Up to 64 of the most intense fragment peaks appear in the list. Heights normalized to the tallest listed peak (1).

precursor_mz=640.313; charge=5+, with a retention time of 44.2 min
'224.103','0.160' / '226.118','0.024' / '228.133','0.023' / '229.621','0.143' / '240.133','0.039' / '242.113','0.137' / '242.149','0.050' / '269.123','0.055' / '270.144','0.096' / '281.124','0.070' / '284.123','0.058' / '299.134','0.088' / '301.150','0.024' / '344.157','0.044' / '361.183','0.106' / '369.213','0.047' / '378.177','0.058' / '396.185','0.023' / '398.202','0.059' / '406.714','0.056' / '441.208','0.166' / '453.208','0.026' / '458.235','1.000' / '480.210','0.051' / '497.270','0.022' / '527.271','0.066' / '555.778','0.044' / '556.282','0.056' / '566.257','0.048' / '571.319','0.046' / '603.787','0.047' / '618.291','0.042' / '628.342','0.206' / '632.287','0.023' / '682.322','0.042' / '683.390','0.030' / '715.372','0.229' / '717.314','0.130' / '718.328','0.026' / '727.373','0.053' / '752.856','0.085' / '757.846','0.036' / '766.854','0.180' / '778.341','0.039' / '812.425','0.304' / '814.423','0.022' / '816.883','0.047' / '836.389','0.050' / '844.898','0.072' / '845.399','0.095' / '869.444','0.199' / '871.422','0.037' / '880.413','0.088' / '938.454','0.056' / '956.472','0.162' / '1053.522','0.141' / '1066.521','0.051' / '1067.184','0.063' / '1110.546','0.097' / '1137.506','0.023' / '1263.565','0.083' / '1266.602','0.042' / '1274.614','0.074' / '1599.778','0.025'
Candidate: GPSGPP[+15.9949]GPDGNKGEP[+15.9949]GVVGAVGTAGPSGPSGLPGER
Estimated probability: 0.70
Precursor neutral mass: 3196.529 Da
Peak labels: b3-H2O 224.10, int AGP 226.12, int VGA 228.13, y4²⁺ 229.62, b3 242.11, int P[+15.9949]GV 270.14, b4-H2O 281.12, int PGE 284.12, b4 299.13, y3-NH3 344.16, y3 361.18, int P[+15.9949]GVV 369.21, b5-H2O 378.18, b5 396.19, y8-NH3²⁺ 398.20, y8²⁺ 406.71, y4-NH3 441.21, y4 458.24, int PP[+15.9949]GPD 480.21, int P[+15.9949]GVVGA 497.27, y11²⁺ 527.27, y12²⁺ 555.78, y12²⁺ isotope 556.28, b7 566.26, y5 571.32, y6 628.34, b14²⁺ 632.29, y7 715.37, b16²⁺ 717.31, b17-H2O²⁺ 757.85, b17²⁺ 766.85, b9 778.34, y8 812.43, b19-NH3²⁺ 836.39, b19²⁺ 844.90, b19²⁺ isotope 845.40, y9 869.44, b20-H2O²⁺ 871.42, b20²⁺ 880.41, y10-H2O 938.45, y10 956.47, y11 1053.52, parent³⁺ 1066.52, y12 1110.55, b14 1263.57

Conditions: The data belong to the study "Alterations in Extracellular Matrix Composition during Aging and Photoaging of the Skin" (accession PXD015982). Species of origin: Homo sapiens. Sample details: material: skin, hip; extract: insoluble ECM fraction (CNBr digest). Protease: trypsin. Measured on LTQ Orbitrap Velos.